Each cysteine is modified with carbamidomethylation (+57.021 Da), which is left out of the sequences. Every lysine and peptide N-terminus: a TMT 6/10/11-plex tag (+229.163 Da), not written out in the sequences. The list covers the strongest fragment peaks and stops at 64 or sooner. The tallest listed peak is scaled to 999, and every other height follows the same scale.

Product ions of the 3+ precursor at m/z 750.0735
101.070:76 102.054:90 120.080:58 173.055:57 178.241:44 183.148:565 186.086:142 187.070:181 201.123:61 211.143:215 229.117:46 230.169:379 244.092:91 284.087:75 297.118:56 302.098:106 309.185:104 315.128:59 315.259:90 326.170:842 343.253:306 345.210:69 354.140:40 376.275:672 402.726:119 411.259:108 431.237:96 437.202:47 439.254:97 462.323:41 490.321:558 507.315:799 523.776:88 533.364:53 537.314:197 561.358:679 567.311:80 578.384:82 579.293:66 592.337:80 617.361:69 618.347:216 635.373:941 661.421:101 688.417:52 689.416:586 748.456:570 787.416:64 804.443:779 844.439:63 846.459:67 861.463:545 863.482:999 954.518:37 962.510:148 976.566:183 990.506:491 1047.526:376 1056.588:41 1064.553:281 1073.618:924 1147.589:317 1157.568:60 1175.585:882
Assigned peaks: [(376.275, "y1"), (507.315, "y2"), (635.373, "y3"), (748.456, "y4"), (863.482, "y5"), (976.566, "y6"), (1073.618, "y7"), (537.314, "y7(2+)"), (343.253, "b1"), (490.321, "b2"), (561.358, "b3"), (689.416, "b4"), (804.443, "b5"), (861.463, "b6"), (990.506, "b7"), (1047.526, "b8"), (1175.585, "b9"), (617.361, "y3-H2O"), (618.347, "y3-NH3"), (846.459, "y5-NH3"), (1056.588, "y7-NH3"), (592.337, "y8-H2O(2+)"), (787.416, "b5-NH3"), (1157.568, "b9-H2O"), (315.259, "a1"), (462.323, "a2"), (533.364, "a3"), (661.421, "a4"), (962.510, "a7"), (1147.589, "a9"), (173.055, "internal-DG"), (183.148, "internal-PI-CO"), (186.086, "internal-GQ"), (187.070, "internal-GE"), (201.123, "internal-ID-CO"), (211.143, "internal-PI"), (229.117, "internal-ID"), (244.092, "internal-QD"), (284.087, "internal-DGE-H2O"), (302.098, "internal-DGE"), (315.128, "internal-AQD"), (326.170, "internal-PID"), (439.254, "internal-PIDI"), (567.311, "internal-PIDIQ"), (101.070, "imm(Q)"), (102.054, "imm(E)"), (120.080, "imm(F)"), (230.169, "tag ion")]
Suggested sequence: IFAQDGEGQPIDIQMK, probability 0.99
Calculated mass: 2247.1975 Da
From protein: Calponin-homology (CH) domain-containing protein (FLNB, A0ABI7YC43)
Protein positions: 682-697
Measured neutral mass: 2247.199 Da
Order not fixed by the main ion series: none

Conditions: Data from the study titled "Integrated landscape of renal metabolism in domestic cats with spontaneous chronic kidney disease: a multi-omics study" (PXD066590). The origin of the sample is Felis catus. Recorded for this sample: material: kidney cortex. The digesting enzyme was trypsin. Recorded on Orbitrap Fusion Lumos.